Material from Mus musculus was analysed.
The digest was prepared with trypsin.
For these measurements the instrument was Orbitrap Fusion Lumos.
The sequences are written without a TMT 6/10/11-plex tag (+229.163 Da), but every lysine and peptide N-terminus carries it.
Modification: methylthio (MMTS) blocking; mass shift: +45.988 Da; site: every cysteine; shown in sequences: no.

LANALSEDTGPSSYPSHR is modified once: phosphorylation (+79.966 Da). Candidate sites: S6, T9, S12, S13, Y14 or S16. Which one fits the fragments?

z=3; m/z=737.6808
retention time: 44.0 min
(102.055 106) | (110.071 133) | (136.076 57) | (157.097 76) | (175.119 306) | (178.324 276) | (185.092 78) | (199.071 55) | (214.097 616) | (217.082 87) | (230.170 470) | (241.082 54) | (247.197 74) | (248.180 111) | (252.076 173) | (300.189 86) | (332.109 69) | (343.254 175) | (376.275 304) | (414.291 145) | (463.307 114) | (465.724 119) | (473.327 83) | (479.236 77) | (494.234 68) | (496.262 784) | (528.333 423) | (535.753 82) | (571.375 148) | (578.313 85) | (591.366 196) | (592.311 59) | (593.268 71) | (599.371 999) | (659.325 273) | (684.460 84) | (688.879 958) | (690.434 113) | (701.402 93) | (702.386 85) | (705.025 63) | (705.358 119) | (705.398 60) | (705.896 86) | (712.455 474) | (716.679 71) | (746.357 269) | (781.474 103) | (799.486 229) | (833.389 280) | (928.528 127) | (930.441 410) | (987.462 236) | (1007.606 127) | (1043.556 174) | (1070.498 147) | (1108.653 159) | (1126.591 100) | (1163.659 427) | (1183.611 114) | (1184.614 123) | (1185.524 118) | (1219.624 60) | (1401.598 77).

T9 is the site: LANALSEDT[Phospho]GPSSYPSHR. The modification must be on T9, not on S6, to fit b6 at 799.486, b7 at 928.528 and b8 at 1043.556. Take y7 at 833.389, y8 at 930.441 and y9 at 987.462: this evidence fits T9 and not S12. T9, not S13, is consistent with y6 at 746.357, y7 at 833.389 and y8 at 930.441.

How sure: firm
Annotated peaks: 102.055 imm. E, 110.071 imm. H, 136.076 imm. Y, 157.097 internal-PS-CO, 175.119 y1, 185.092 internal-PS, 199.071 internal-SE-H2O, 217.082 internal-SE, 230.170 tag ion, 332.109 internal-SED, 343.254 b1, 414.291 b2, 465.724 y8(2+), 479.236 y4-NH3, 494.234 y9(2+), 496.262 y4, 528.333 b3, 535.753 y10-H3PO4(2+), 571.375 a4, 593.268 y11-H3PO4(2+), 599.371 b4, 659.325 y5, 684.460 a5, 705.025 precursor-H3PO4(3+), 705.358 precursor-H3PO4(3+) iso1, 712.455 b5, 746.357 y6, 781.474 b6-H2O, 799.486 b6, 833.389 y7, 928.528 b7, 930.441 y8, 987.462 y9, 1043.556 b8, 1070.498 y10-H3PO4, 1126.591 b9-H3PO4, 1183.611 b10-H3PO4, 1184.614 b10-H3PO4 iso1, 1185.524 y11-H3PO4, 1401.598 y13-H3PO4